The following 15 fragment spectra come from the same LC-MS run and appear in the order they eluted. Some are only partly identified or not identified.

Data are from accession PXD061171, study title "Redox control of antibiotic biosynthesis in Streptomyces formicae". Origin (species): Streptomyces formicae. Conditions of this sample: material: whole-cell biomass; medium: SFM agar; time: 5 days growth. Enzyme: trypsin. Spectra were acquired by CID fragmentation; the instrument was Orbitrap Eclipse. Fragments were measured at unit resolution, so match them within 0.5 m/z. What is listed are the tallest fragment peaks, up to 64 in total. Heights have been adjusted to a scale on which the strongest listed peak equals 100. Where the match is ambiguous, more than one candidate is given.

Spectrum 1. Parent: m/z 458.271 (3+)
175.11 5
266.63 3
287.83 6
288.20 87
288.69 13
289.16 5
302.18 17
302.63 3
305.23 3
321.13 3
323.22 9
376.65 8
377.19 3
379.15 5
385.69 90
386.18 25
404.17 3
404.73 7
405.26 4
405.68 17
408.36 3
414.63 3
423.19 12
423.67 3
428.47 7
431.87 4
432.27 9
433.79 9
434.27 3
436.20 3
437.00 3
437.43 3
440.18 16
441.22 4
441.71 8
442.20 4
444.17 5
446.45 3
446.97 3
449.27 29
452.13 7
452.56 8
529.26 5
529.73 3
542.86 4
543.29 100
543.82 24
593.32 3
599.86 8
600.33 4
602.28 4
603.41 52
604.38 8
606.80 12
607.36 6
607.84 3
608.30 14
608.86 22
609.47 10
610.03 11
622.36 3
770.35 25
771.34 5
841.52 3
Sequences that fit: {"[TMTpro]-AVGAAPWQIR": "fairly high, 85%"}
Bond coverage: 5 of 9
From protein: ABC transporter permease (J4032_15590, A0ABY3WJJ3)
Protein positions: 96-105
Stretches of unproven order: A1-G3, A5-P6, W7-Q8
Assigned peaks: b8++ at 543.29, y6++ at 385.69, y2 at 288.20, b4 at 603.41, y6 at 770.35, b4 13C at 604.38, parent-H2O+++ at 452.56, y1 at 175.11, y6 13C at 771.34, y4 at 602.28, y7 at 841.52

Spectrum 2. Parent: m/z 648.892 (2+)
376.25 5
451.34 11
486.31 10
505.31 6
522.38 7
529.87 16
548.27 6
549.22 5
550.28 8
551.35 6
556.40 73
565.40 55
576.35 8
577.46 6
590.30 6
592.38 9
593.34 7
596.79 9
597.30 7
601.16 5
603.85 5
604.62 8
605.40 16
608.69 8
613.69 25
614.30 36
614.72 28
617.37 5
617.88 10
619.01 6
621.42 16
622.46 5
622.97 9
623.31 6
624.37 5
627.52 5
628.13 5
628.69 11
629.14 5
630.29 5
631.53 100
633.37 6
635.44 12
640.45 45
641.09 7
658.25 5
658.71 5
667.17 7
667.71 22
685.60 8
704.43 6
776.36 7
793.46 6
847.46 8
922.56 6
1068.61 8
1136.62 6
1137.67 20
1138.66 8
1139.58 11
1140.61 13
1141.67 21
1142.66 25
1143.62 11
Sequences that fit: {"[TMTpro]-AEAQAAK[TMTpro]": "low, 55%", "[TMTpro]-AADAAAAK[TMTpro]": "very low, 5%"}
More than one sequence is compatible with the scan.
Assigned peaks under the best match: y1 at 451.34, b3 at 576.35, y2 at 522.38, a3 at 548.27, b1 at 376.25

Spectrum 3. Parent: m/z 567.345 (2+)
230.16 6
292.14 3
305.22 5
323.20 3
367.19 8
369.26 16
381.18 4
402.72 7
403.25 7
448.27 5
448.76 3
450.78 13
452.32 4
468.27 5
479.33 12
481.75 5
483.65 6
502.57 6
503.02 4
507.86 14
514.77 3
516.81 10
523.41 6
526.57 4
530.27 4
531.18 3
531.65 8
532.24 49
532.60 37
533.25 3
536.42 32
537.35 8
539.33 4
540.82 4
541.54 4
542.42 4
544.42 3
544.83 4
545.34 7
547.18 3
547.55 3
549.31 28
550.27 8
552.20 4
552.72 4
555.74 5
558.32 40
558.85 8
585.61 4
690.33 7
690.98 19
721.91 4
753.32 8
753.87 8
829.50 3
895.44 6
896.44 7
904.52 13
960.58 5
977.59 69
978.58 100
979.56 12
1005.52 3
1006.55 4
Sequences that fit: unidentified

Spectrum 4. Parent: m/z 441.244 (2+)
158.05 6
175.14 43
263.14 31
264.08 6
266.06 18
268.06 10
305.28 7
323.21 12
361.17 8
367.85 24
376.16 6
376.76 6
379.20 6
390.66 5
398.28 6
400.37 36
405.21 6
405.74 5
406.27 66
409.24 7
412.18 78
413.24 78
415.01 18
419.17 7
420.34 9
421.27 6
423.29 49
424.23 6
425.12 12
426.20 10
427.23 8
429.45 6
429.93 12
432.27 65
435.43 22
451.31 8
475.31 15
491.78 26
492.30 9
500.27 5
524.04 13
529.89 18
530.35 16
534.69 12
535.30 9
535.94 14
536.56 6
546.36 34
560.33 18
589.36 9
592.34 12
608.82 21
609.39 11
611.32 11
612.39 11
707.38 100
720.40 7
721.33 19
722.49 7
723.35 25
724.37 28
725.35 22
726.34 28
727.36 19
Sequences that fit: none found

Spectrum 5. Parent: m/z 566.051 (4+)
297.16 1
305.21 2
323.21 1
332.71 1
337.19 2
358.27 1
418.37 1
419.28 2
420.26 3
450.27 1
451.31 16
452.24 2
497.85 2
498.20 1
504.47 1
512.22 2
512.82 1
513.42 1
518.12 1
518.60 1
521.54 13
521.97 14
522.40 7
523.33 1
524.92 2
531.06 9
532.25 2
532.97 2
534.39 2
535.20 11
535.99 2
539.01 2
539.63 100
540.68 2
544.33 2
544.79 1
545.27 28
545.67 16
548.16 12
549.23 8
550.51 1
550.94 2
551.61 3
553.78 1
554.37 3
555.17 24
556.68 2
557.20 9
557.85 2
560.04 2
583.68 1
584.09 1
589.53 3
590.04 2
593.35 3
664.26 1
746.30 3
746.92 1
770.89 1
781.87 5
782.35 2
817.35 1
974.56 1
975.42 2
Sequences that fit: no peptide assigned

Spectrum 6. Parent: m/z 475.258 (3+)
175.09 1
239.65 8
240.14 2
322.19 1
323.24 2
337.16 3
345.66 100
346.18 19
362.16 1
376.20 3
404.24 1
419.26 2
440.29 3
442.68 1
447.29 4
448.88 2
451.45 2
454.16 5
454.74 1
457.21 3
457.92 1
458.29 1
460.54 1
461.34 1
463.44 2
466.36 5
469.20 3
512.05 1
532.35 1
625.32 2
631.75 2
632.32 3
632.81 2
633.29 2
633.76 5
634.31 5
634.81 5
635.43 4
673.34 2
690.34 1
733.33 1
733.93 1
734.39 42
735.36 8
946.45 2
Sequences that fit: {"[TMTpro]-NLSDPDRFR": "fairly high, 95%"}
Bond coverage: 3 of 8
From protein: DNA polymerase III subunit alpha (KY5_2042c, A0A291Q5I5)
Protein positions: 245-253
Stretches of unproven order: L2-D4, P5-D6, R7-R9
Assigned peaks: y5++ at 345.66, b4 at 734.39, b4 13C at 735.36, y3++ at 239.65, b1 at 419.26

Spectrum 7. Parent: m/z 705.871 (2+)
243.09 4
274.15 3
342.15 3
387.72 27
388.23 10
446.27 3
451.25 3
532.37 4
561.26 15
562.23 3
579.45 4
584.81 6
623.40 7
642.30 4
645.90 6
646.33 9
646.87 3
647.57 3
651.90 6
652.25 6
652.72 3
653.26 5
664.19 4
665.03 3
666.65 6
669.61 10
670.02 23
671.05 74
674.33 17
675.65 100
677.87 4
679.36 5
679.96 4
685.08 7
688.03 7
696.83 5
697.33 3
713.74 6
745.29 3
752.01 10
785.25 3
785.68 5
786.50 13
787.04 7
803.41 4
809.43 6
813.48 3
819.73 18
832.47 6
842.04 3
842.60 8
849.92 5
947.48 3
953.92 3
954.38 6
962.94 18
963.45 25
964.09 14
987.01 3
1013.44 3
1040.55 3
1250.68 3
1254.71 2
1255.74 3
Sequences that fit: none found

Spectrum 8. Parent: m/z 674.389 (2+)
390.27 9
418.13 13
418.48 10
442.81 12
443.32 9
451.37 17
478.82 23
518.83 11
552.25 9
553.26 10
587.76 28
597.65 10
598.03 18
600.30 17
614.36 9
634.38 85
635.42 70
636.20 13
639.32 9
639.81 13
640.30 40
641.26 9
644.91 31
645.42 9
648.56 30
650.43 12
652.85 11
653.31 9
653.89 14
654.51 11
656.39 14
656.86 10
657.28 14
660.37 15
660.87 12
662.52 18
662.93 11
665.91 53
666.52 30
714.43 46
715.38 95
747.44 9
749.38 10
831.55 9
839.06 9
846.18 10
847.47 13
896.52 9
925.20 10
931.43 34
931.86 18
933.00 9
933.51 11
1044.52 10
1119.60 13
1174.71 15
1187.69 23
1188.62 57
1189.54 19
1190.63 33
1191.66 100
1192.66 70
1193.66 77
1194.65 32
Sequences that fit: unknown

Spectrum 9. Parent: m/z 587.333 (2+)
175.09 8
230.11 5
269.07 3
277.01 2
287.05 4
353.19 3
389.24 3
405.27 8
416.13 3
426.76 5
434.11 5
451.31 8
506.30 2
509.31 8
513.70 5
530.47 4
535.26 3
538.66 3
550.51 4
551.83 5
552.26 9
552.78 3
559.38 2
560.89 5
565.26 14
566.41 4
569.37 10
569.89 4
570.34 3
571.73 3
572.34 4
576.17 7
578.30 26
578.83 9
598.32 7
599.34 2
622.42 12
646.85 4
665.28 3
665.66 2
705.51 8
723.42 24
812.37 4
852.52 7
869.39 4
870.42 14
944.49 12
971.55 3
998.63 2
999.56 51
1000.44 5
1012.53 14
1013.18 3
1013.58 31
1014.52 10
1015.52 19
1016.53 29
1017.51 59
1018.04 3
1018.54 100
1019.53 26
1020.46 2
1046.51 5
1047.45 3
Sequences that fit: {"[TMTpro]-VFATFER": "low, 60%"}
Assigned peaks: b6 at 999.56, parent-H2O++ at 578.30, b4 at 723.42, b5 at 870.42, b3 at 622.42, y4 at 552.26, y3 at 451.31, y1 at 175.09, b4-H2O at 705.51, b5-H2O at 852.52, y3-NH3 at 434.11, b6 13C at 1000.44, y2-NH3 at 287.05, y4-NH3 at 535.26, a6 at 971.55

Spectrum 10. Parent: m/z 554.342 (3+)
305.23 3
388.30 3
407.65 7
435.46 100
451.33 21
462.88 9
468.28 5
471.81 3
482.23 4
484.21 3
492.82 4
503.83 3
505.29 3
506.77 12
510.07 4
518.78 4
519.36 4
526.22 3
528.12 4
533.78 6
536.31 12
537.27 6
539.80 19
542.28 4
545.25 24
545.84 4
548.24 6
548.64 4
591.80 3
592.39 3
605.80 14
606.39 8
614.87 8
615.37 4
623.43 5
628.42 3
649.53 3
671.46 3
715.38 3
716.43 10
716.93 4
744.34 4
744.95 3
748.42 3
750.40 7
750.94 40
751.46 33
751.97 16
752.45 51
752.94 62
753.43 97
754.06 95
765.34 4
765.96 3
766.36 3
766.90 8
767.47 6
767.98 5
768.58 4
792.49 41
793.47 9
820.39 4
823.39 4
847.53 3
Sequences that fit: unidentified

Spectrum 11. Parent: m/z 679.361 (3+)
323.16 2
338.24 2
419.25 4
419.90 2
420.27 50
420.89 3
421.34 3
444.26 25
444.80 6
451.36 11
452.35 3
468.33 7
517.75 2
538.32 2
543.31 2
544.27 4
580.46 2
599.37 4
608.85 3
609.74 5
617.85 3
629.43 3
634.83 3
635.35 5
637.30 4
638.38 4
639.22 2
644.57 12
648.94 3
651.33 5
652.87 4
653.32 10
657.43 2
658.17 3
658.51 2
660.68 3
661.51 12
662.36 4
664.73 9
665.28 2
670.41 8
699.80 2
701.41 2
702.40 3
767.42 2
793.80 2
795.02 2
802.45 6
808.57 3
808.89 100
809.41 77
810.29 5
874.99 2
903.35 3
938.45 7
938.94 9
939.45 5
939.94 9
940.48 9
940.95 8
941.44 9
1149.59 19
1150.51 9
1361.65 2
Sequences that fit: {"[TMTpro]-DVRPDFVTPAWC[Carbamidomethyl]LR": "fairly high, 90%"}
Bond coverage: 7 of 13
From protein: FtsK/SpoIIIE family protein, putative EssC component of Type VII secretion system (KY5_4642c, A0A291QD03)
Protein positions: 676-689
Stretches of unproven order: V2-R3, P4-D5, F6-V7, P9-W11, L13-R14
Assigned peaks: y13++ at 808.89, b1 at 420.27, b5++ at 444.26, y9 at 1149.59, y9 13C at 1150.51, y6 at 802.45, y7 at 903.35, b8++ at 617.85, b12++ at 874.99, b11++ at 795.02, b3++ at 338.24, y11 at 1361.65

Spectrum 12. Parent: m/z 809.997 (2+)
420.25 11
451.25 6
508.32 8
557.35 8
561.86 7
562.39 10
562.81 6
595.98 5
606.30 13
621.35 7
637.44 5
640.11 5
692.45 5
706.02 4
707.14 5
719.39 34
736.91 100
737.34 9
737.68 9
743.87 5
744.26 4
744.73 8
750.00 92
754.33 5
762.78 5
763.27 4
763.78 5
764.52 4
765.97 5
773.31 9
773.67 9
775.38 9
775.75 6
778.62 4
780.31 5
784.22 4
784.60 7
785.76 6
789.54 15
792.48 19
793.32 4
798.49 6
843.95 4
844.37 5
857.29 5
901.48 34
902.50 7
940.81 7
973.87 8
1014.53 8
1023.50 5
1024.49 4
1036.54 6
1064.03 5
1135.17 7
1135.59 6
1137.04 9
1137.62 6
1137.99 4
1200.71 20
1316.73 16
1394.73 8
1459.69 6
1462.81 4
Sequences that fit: unassigned

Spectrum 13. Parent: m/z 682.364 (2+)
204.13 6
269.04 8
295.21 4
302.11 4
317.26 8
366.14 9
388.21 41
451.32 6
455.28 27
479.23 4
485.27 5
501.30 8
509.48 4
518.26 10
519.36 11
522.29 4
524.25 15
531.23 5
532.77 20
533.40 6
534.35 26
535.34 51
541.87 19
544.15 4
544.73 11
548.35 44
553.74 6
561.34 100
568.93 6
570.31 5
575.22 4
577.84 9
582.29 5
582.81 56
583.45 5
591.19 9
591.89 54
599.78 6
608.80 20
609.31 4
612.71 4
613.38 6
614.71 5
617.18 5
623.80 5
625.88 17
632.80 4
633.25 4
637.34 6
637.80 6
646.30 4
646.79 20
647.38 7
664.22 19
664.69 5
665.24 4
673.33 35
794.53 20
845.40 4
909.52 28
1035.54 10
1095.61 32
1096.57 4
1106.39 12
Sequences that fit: none found

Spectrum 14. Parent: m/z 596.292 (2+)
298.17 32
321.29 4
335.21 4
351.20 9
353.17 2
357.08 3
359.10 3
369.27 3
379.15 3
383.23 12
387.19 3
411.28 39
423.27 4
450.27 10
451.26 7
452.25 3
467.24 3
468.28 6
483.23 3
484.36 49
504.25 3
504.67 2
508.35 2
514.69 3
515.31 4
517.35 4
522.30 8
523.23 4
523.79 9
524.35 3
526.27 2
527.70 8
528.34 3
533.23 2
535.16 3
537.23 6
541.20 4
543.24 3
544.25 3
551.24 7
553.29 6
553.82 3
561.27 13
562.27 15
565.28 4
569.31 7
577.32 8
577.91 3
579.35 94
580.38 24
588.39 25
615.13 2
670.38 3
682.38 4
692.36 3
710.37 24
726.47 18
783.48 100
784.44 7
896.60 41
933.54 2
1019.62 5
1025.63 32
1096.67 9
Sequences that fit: unassigned

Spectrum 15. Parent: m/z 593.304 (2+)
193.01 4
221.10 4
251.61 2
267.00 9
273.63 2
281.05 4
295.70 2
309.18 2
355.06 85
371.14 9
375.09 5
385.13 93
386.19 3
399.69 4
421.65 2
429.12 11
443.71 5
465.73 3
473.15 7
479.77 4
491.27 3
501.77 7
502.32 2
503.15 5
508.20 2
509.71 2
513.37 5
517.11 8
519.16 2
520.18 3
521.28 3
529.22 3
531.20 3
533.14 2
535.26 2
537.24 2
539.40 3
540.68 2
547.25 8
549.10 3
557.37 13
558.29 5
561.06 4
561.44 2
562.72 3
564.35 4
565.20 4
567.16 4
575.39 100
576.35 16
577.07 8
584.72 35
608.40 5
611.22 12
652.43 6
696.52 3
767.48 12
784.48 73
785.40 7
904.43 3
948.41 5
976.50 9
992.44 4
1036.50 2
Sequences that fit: not identified